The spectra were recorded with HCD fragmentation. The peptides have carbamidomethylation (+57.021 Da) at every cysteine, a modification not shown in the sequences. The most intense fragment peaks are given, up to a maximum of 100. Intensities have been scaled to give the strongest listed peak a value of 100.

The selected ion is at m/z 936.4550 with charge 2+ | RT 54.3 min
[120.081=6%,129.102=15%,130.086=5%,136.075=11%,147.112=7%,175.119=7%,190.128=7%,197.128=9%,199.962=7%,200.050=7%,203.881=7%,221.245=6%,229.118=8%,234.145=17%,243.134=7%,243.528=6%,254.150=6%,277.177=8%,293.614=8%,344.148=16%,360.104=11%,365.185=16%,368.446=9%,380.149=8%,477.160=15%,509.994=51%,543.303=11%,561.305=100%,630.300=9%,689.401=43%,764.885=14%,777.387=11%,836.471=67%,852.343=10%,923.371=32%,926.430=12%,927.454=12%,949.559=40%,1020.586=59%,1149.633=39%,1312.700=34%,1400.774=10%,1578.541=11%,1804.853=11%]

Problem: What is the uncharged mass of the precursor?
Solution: 1870.895 Da, calculated as (m/z − 1.00728) × 2.

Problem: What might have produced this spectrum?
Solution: IDDESYEAIFKPVMSK (99%)

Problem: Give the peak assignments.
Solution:
- 120.081: imm. F
- 129.102: y1-H2O
- 130.086: y1-NH3
- 136.075: imm. Y
- 147.112: y1
- 197.128: int PV
- 229.118: b2
- 234.145: y2
- 344.148: b3
- 360.104: int DDE
- 365.185: y3
- 543.303: y5-H2O
- 561.305: y5
- 689.401: y6
- 764.885: y13²⁺
- 836.471: y7
- 923.371: b8
- 927.454: prec-H2O²⁺
- 949.559: y8
- 1020.586: y9
- 1149.633: y10
- 1312.700: y11

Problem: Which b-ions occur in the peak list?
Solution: b2, b3 and b8.

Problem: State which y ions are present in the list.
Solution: y1, y2, y3, y5, y6, y7, y8, y9, y10, y11 and y13.

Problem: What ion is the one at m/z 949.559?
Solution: What appears at m/z 949.559 is y8, namely the last 8 residues (IFKPVMSK), charge 1+.

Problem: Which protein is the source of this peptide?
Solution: Histone deacetylase 1 (HDAC1, Q13547), residues 232 to 247.